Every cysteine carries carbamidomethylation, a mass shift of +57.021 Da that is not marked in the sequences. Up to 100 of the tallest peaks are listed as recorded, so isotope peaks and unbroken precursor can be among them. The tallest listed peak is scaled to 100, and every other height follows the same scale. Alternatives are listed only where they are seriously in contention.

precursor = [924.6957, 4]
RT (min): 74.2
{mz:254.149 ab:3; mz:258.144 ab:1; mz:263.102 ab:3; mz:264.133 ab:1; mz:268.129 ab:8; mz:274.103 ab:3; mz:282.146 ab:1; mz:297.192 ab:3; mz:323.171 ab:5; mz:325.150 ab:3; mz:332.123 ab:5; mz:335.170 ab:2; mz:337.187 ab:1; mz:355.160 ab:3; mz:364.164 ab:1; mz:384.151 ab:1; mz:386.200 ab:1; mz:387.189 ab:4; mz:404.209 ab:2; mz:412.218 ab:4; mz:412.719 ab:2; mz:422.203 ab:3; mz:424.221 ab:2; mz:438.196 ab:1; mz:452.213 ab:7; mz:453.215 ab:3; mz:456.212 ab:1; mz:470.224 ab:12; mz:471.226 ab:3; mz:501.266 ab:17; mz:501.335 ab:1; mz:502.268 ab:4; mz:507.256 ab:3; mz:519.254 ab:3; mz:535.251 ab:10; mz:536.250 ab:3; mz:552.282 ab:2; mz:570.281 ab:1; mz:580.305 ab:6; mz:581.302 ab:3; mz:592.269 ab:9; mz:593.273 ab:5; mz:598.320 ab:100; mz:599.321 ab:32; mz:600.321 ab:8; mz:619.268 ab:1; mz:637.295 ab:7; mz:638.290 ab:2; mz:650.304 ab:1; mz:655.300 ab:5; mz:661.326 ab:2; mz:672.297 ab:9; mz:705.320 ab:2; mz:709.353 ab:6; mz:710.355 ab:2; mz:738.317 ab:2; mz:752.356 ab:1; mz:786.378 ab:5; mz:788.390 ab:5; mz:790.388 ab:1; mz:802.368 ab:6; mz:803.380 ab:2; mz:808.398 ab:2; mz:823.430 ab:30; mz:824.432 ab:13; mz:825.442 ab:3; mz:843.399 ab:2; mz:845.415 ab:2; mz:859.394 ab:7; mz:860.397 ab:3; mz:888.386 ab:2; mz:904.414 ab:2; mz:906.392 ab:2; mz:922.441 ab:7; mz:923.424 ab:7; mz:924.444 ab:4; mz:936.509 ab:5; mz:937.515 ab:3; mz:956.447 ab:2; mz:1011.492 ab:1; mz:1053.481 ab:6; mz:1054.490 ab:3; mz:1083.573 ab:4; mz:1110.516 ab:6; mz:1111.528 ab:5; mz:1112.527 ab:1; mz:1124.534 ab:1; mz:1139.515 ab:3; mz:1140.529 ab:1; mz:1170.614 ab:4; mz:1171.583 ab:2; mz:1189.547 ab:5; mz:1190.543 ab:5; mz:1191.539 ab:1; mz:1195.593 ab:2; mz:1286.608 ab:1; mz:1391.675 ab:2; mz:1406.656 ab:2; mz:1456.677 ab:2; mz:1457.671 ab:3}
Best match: TGDAGPVGPP(ox)GPP(ox)GPP(ox)GPPGPPSAGFDFSFLPQPPQEK
ID confidence: outside chance, 35%
Observed mass: 3694.754 Da
Peak annotations:
254.149: internal GPV
258.144: y2-H2O
263.102: internal FD
264.133: internal PPS-H2O
268.129: internal GPP(ox)
274.103: b3
282.146: internal PPS
323.171: internal PQP
325.150: internal GPP(ox)G
355.160: internal PQE
384.151: b5-H2O
386.200: y3-H2O
387.189: y3-NH3
404.209: y3
412.218: y7^2+
412.719: y7^2+ isotope
422.203: internal P(ox)GPPG
438.196: internal P(ox)GPP(ox)G
452.213: internal PPQE
453.215: internal PPQE isotope
501.266: y4
502.268: y4 isotope
507.256: internal PGPPSA
519.254: internal PP(ox)GPPG
535.251: internal PP(ox)GPP(ox)G
536.250: internal PP(ox)GPP(ox)G isotope
580.305: y5-H2O
598.320: y5
599.321: y5 isotope
600.321: y5 2nd isotope
637.295: b8-H2O
655.300: b8
709.353: y6-NH3
710.355: y6-NH3 isotope
752.356: b9
790.388: y13^2+
823.430: y7
824.432: y7 isotope
825.442: y7 2nd isotope
845.415: y15-H2O^2+
904.414: b11-H2O
936.509: y8
937.515: y8 isotope
1083.573: y9
1170.614: y10
1189.547: b14
1190.543: b14 isotope
1191.539: b14 2nd isotope
1286.608: b15
1456.677: b17
1457.671: b17 isotope

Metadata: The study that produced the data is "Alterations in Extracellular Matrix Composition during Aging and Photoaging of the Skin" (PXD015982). The sample material stems from Homo sapiens. Digest: trypsin. How were the spectra acquired? On LTQ Orbitrap Velos, using HCD.